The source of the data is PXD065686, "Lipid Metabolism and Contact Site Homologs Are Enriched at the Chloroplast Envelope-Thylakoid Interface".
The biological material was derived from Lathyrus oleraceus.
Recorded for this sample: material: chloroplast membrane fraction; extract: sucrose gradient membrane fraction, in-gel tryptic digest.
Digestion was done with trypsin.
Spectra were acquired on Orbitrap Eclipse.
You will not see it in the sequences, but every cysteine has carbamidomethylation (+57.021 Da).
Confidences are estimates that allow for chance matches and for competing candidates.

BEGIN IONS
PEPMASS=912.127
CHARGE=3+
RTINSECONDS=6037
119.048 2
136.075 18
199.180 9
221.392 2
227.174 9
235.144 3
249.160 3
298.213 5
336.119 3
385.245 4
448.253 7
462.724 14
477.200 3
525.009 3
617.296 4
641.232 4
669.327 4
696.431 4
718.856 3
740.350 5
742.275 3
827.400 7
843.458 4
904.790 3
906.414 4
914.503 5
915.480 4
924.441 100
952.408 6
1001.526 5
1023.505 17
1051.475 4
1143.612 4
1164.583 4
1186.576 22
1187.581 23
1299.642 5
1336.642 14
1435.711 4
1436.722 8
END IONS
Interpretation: LIASPLTM(+15.99)ASYGDVLYVPSYESVSR
Est. probability: 0.99
Share of listed intensity explained: 84%; Species: Pisum sativum; Neutral mass: 2733.359 Da; Residues whose order the peaks leave open: P5-T7, G12-D13, Y20-E21, S22-R25
Fragment ions: y8 at 924.441, y10+i at 1187.581, y10 at 1186.576, imm. Y at 136.075, y9 at 1023.505, b13 at 1336.642, y8^2 at 462.724, a2 at 199.180, b2 at 227.174, y4 at 448.253, y7 at 827.400, y11 at 1299.642, b9 at 914.503, b10 at 1001.526, y6 at 740.350, b3 at 298.213, b8 at 843.458, b11 at 1164.583, b4 at 385.245, b14 at 1435.711, b7 at 696.431, y8-18 at 906.414, int. PLTM(+15.99)AS at 617.296, int. YGD at 336.119, int. PSYE at 477.200